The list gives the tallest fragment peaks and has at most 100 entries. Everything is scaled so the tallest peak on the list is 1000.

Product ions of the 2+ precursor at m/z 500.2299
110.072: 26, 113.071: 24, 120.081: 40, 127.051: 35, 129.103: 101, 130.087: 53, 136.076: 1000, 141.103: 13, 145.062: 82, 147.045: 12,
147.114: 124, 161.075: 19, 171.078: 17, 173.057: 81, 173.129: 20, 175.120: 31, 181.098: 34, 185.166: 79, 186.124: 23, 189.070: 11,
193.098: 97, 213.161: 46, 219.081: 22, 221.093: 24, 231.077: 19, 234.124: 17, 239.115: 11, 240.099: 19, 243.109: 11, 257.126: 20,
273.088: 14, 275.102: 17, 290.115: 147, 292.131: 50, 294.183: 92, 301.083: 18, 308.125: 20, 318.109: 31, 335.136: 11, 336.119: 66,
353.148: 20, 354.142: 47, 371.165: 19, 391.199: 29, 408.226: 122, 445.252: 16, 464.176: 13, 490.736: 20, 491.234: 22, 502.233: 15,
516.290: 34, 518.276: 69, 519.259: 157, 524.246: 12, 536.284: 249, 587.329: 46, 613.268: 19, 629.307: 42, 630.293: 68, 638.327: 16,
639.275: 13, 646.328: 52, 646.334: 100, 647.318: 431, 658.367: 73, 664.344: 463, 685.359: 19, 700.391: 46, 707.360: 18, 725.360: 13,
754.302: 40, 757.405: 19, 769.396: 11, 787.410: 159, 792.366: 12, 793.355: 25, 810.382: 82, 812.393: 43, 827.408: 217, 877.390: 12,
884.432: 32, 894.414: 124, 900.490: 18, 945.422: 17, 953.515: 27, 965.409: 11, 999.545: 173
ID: DGYQQNFK, probability 99%
Molecular formula: C44H62N12O15
Calculated monoisotopic mass: 998.4458 Da
Precursor mass error: -0.5 ppm
Intensity explained: 64%
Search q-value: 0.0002
Protein match: Caprin-1 (CAPRIN1, Q14444)
Precursor neutral mass: 998.445 Da
Residues whose order the peaks leave open: none
Identified fragments: 120.081 immonium F, 129.103 y1-18, 130.087 y1-17, 136.076 immonium Y, 145.062 a2, 147.114 y1, 173.057 b2, 193.098 internal GY-28, 221.093 internal GY, 243.109 internal QN, 257.126 internal QQ, 292.131 internal YQ, 294.183 y2, 308.125 a3, 318.109 b3-18, 336.119 b3, 391.199 y3-17, 408.226 y3, 464.176 b4, 518.276 y4-18, 519.259 y4-17, 536.284 y4, 647.318 y5-17, 664.344 y5, 810.382 y6-17, 827.408 y6, 884.432 y7

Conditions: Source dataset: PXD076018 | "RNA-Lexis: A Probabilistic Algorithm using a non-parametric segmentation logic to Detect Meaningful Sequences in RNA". The sample comes from Homo sapiens. Digestion protease: trypsin. The data come from Orbitrap Exploris 480. Where isotope peaks gave a fragment's charge, it was converted to its singly charged m/z.